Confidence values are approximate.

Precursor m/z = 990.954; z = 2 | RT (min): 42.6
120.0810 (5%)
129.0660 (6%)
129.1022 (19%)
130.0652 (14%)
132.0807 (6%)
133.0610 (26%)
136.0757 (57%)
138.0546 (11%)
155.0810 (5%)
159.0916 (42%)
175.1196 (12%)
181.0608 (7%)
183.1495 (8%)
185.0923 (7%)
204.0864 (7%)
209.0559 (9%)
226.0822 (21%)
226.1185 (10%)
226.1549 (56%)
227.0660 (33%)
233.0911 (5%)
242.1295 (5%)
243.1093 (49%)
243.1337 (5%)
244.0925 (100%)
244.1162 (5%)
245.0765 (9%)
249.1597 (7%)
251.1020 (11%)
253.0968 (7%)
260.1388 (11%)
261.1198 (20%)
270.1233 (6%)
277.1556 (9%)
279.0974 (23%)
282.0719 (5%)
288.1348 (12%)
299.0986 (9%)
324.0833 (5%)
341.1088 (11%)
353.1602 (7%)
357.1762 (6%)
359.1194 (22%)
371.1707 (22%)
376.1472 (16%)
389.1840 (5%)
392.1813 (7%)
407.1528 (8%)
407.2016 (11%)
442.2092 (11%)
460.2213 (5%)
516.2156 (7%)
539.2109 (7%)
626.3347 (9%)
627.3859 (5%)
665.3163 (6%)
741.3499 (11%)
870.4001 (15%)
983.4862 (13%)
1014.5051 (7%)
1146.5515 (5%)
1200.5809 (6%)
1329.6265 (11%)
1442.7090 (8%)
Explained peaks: 133.0610 -> y1, 261.1198 -> y2, 376.1472 -> y3, 539.2109 -> y4, 288.1348 -> b2, 389.1840 -> b3, 460.2213 -> b4, 1014.5051 -> b9, 1200.5809 -> b11, 1329.6265 -> b12, 665.3163 -> b12 2+, 1442.7090 -> b13, 243.1093 -> y2-H2O, 244.0925 -> y2-NH3, 359.1194 -> y3-NH3, 270.1233 -> b2-H2O, 371.1707 -> b3-H2O, 442.2092 -> b4-H2O, 260.1388 -> a2, 226.1549 -> internal-PK, 227.0660 -> internal-DE-H2O, 243.1337 -> internal-EL, 245.0765 -> internal-DE, 249.1597 -> internal-LY-CO, 251.1020 -> internal-YD-CO, 277.1556 -> internal-LY, 279.0974 -> internal-YD, 392.1813 -> internal-LYD, 516.2156 -> internal-PTMAD, 626.3347 -> internal-PKPTMA, 136.0757 -> imm. Y, 159.0916 -> imm. W
Suggested sequence: WTTAPKPTMADELYDQN (near certain, 99%)
Chemical formula: C87H129N21O30S | Monoisotopic mass: 1979.8935 Da | Matched intensity: 69% | Backbone bonds with an ion: 10 of 16 | From protein: Glycine amidinotransferase, mitochondrial (Gatm, Q9D964) | Species: Mus musculus | Cleavage: one end was not made by the enzyme

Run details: The sample originates from Mus musculus. The digesting enzyme was trypsin. Instrument = Q Exactive HF; fragmentation = HCD.